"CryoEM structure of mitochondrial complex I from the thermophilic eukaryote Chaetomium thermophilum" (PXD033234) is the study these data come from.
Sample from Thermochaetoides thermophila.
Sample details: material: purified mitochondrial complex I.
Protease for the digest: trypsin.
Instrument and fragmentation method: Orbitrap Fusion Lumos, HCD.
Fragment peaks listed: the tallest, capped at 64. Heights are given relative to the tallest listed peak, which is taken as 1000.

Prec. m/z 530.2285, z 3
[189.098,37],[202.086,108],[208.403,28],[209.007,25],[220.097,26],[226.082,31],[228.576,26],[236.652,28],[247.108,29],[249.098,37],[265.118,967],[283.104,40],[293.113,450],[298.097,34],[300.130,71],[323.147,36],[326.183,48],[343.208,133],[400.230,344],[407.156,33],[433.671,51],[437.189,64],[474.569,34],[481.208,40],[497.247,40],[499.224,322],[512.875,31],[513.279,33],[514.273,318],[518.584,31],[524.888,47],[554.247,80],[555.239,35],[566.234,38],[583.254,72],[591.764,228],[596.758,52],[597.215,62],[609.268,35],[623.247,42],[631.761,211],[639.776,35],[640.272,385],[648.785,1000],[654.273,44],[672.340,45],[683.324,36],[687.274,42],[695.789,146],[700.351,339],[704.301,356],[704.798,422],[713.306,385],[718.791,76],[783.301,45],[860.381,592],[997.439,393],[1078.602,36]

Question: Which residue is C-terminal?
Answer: Residue: arginine (R).

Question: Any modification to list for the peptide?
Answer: Yes, as follows: carbamidomethylation on C7.

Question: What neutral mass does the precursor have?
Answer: The neutral mass is 1587.664 Da, from (m/z − 1.00728) × 3.

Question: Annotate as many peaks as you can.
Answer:
m/z 265.118: a2
m/z 293.113: b2
m/z 298.097: HC(+57.02) internal
m/z 300.130: NGQ internal
m/z 323.147: GQH internal
m/z 326.183: y3-17
m/z 343.208: y3
m/z 400.230: y4
m/z 407.156: b3
m/z 437.189: NGQH internal
m/z 497.247: y5-17
m/z 499.224: y8^2+
m/z 514.273: y5
m/z 583.254: y10-17^2+
m/z 591.764: y10^2+
m/z 640.272: y11-17^2+
m/z 648.785: y11^2+
m/z 683.324: y6-17
m/z 700.351: y6
m/z 704.301: y12-18^2+
m/z 704.798: y12-17^2+
m/z 713.306: y12^2+
m/z 860.381: y7
m/z 997.439: y8

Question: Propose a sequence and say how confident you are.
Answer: YENGQHC(+57.02)WNGPAR, 0.99

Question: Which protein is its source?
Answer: Glucosidase 2 subunit beta (CTHT_0046400, G0S9M2, Chaetomium thermophilum), residues 501 to 513.